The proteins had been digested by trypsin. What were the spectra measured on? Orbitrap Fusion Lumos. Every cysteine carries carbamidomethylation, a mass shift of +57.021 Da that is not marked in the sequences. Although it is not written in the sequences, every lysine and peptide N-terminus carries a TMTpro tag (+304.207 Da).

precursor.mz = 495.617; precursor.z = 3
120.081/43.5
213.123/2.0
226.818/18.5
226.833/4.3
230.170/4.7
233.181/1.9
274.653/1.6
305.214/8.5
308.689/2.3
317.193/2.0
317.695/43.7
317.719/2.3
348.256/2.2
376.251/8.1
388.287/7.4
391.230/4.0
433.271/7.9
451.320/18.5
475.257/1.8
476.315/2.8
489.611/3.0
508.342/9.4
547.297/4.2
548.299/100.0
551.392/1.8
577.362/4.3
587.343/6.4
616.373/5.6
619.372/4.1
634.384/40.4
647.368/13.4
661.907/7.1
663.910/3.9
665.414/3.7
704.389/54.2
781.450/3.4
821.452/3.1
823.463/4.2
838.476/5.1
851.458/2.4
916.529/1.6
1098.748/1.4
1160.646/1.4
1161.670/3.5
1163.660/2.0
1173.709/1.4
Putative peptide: AGDVGFGS(-18.01)GK (prob. 90%)
Molecular formula: C54[13C]14H107N13[15N]4O19; Theoretical neutral mass: 1483.8280 Da; From protein: Small ribosomal subunit protein uS5 (rpsE, Q6MJ29); Stretches of unproven order: none
Annotated peaks:
ion	m/z
imm F	120.081
tag ion	305.214
y4-H2O++	308.689
y4++	317.695
a1+	348.256
b1+	376.251
y5++	391.230
b2+	433.271
y1+	451.320
parent-H2O+++	489.611
y2+	508.342
b3+	548.299
y3+	577.362
y4-H2O+	616.373
a4+	619.372
y4+	634.384
b4+	647.368
b5+	704.389
y5+	781.450
y6-NH3+	821.452
a6+	823.463
y6+	838.476
b6+	851.458